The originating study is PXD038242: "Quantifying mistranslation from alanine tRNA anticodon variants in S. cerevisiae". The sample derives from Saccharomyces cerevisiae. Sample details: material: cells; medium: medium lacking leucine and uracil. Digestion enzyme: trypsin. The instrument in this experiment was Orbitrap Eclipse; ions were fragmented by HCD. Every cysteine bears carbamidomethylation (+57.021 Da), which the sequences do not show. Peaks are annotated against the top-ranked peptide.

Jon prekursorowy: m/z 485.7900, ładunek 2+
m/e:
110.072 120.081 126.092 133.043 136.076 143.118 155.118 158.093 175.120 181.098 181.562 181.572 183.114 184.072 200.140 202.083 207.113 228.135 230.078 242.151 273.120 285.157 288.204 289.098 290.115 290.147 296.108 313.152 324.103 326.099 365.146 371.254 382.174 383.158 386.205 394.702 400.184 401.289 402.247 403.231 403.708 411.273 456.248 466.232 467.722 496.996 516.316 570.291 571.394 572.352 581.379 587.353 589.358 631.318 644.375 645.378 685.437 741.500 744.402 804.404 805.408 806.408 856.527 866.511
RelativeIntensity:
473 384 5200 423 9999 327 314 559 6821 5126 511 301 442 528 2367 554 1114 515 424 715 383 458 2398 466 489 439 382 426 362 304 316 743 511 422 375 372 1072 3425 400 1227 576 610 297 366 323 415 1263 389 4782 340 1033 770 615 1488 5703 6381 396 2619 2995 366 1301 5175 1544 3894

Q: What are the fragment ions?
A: 175.120 (y1 +R), 288.204 (y2 +I), 401.289 (y3 +L), 571.394 (y4 +K[Acetyl]), 741.500 (y5 +K[Acetyl]), 371.254 (y5^2+), 856.527 (y6 +D), 230.078 (b2 +ND), 400.184 (b3 +K[Acetyl]), 570.291 (b4 +K[Acetyl]), 158.093 (y1-NH3), 382.174 (b3-H2O), 383.158 (b3-NH3), 202.083 (a2), 456.248 (int DK[Acetyl]K[Acetyl]), 126.092 (imm(K(ac)-NH3)), 143.118 (imm(K(ac)))

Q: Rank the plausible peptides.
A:
- NDK[Acetyl]K[Acetyl]LIR (confidence 0.90)

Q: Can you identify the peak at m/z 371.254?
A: m/z 371.254 = y5^2+; the last 5 residues (KKLIR), charge 2+.

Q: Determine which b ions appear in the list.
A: b2, b3 and b4.

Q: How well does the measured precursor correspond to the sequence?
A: The calculated m/z is 485.7876, so the error is +4.9 ppm.